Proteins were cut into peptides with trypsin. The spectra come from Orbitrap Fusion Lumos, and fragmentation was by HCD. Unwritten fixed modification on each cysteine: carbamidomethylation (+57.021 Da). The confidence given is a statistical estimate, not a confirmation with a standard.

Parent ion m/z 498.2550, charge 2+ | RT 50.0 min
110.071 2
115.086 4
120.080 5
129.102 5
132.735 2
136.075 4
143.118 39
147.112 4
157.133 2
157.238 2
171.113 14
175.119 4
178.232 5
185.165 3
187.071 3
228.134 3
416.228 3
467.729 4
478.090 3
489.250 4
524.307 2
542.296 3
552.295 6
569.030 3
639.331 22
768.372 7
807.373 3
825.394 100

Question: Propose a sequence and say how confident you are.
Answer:
#1 AVGESFMVR - very high

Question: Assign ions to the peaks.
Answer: y7+ 825.394; a2+ 143.118; y5+ 639.331; b2+ 171.113; y6+ 768.372; y4+ 552.295; immonium F 120.080; y1+ 175.119; p-H2O++ 489.250; y7-H2O+ 807.373; GE internal 187.071; b3+ 228.134

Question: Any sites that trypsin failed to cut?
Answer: No missed sites.